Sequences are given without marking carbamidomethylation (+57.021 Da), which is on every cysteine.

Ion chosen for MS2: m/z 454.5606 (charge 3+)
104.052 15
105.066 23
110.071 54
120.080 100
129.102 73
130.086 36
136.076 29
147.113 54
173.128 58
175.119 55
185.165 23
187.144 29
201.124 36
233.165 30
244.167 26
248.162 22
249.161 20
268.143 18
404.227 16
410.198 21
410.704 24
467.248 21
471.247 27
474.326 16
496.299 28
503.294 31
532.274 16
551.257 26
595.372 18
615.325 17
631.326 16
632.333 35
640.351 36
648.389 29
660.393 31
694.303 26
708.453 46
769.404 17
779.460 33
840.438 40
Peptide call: FLCTAEHVQTR 99%
Modified residues: only the fixed ones; Monoisotopic mass: 1360.6558 Da; Bonds covered: 8 of 10; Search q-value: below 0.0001; Neutral mass: 1360.660 Da
Annotation:
110.071  imm. H
120.080  imm. F
175.119  y1
233.165  a2
404.227  y3
471.247  y8 2+
503.294  y4
551.257  y9 2+
640.351  y5
769.404  y6
840.438  y7

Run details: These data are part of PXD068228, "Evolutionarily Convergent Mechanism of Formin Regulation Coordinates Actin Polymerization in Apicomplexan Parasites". Organism of origin: Toxoplasma gondii ME49. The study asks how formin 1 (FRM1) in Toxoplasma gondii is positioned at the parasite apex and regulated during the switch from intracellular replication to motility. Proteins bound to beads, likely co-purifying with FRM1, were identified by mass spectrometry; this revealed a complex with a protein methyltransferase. Sample conditions: strain: ME49; extract: in-gel tryptic digest. The enzyme used for digestion was trypsin. Run on Orbitrap Eclipse.